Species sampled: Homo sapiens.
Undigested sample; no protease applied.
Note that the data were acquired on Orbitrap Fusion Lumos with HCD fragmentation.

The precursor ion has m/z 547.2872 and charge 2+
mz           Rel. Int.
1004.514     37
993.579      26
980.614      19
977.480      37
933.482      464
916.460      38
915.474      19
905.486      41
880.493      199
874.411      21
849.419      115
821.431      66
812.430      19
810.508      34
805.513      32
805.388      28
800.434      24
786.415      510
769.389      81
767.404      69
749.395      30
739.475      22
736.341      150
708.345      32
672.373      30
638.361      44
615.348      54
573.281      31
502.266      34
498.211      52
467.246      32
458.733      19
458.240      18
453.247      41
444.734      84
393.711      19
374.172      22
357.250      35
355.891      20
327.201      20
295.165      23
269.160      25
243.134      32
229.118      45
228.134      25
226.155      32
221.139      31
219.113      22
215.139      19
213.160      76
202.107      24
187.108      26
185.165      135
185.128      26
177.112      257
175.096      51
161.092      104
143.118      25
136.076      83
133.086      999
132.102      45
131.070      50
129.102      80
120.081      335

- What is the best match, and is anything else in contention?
  KPFELGNFAA
Match probability: 99%

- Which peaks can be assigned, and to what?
  - 120.081: immonium F
- 161.092: y2
- 226.155: b2
- 374.172: int PFE
- 393.711: b7(2+)
- 458.240: b8-H2O(2+)
- 458.733: b8-NH3(2+)
- 467.246: b8(2+)
- 502.266: b4
- 615.348: b5
- 672.373: b6
- 769.389: b7-NH3
- 786.415: b7
- 905.486: a8
- 915.474: b8-H2O
- 916.460: b8-NH3
- 933.482: b8
- 1004.514: b9
Probable second peptide in the scan: VLLELQQHL/2 at m/z 546.82, with y1 132.102, b2 213.160, y2 269.160, y5 638.361, y6 767.404, y7 880.493, y8 993.579